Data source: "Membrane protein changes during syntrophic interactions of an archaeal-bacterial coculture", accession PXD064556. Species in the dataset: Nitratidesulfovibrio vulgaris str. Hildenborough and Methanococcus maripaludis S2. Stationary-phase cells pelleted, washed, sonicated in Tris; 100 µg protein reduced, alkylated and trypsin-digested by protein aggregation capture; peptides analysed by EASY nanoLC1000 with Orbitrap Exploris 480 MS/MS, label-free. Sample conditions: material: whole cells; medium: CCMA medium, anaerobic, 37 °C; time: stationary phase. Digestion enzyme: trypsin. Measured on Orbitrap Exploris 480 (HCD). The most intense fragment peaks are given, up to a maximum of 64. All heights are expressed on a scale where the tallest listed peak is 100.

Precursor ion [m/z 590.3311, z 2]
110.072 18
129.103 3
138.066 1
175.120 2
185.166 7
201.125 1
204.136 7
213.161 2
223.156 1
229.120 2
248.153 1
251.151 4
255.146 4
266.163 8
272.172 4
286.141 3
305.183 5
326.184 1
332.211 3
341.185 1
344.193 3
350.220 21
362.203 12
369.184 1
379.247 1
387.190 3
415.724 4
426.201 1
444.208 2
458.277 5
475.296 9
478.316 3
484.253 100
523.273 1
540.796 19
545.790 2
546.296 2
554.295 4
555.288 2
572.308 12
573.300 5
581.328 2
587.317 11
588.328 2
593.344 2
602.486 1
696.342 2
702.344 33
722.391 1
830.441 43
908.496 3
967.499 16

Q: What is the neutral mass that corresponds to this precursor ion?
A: 1178.648 Da; that is (m/z − 1.00728) times 2.

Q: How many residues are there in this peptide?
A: The peptide has 10 residues.

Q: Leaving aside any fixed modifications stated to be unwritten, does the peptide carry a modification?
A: The answer is no.

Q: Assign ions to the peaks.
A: 484.253 (y8^2), 830.441 (y7), 702.344 (y6), 350.220 (b3), 540.796 (y9^2), 110.072 (imm H), 967.499 (y8), 587.317 (y5), 266.163 (int HK), 185.166 (a2), 458.277 (y4), 272.172 (y2), 415.724 (y7^2), 251.151 (int LH), 255.146 (y2-NH3), 332.211 (b3-H2O), 908.496 (b8), 478.316 (b4), 581.328 (precursor-H2O^2), 213.161 (b2), 175.120 (y1), 593.344 (b5), 223.156 (int LH-CO), 379.247 (int LHK), 722.391 (b6)

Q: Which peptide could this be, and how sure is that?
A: VLHKDESVPR (near certain)

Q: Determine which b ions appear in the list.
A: b2, b3, b4, b5, b6 and b8.

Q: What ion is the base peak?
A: m/z 484.253, ion y8^2, the last 8 residues (HKDESVPR), charge 2+.

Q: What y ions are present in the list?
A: y1, y2, y4, y5, y6, y7, y8 and y9.